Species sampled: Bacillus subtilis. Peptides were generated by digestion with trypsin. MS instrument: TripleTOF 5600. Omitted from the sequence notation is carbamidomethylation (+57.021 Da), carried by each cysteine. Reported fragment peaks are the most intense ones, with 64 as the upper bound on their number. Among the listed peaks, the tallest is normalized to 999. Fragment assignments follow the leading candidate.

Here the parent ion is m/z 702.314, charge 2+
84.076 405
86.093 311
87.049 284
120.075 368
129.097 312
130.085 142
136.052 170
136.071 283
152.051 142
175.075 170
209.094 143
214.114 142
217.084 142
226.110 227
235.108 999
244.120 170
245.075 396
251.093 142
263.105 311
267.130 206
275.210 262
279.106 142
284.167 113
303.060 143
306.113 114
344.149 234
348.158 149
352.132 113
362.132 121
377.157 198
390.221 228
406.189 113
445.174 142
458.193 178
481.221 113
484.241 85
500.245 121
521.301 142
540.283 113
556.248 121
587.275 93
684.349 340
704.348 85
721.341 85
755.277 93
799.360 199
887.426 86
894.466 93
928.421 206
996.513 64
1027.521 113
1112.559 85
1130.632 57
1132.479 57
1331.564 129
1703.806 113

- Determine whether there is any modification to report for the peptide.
  No, none to report.

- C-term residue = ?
  Lysine, K.

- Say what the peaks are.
  y2 at 275.210, y5 at 684.349, y6 at 799.360, y7 at 928.421, b2 at 263.105, y1-NH3 at 130.085, a2 at 235.108, internal VED at 344.149, internal NVED at 458.193

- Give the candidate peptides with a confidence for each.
  DFNVEDYMDKK
Estimated confidence: near certain

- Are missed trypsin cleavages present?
  1 altogether: after K10.

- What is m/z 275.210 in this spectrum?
  The signal at m/z 275.210 is annotated y2: the last 2 residues (KK), charge 1+.